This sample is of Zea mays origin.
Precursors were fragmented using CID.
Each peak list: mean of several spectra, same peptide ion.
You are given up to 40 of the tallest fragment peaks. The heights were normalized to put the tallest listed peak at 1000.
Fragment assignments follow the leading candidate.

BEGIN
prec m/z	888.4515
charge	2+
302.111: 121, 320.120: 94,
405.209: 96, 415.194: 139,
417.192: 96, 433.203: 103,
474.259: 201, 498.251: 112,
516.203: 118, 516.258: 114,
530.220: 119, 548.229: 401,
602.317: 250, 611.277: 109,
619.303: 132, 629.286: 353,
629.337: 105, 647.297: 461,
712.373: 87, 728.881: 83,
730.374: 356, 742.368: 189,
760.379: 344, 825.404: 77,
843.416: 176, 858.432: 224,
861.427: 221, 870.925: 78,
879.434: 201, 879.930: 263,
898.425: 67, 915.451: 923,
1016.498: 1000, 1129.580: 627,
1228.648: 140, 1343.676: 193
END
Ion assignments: 1016.498 y9+, 915.451 y8+, 1129.580 y10+, 647.297 b6+, 548.229 b5+, 730.374 y6+, 629.286 b6-H2O+, 760.379 b7+, 879.930 p-NH3++, 602.317 y5+, 858.432 y7+, 861.427 b8+, 474.259 y4+, 879.434 p-H2O++, 1343.676 y12+, 742.368 b7-H2O+, 843.416 b8-H2O+, 1228.648 y11+, 415.194 b4-H2O+, 619.303 a6+, 302.111 b3-H2O+, 530.220 b5-H2O+, 433.203 b4+, 417.192 int STID, 405.209 a4+, 320.120 b3+, 728.881 y13++, 898.425 y8-NH3+
Interpretation: MSTIDVLTGQQQGEIR
Confidence: high, 99%
Matched intensity: 90%
Order taken from the database: M1-T3, G13-R16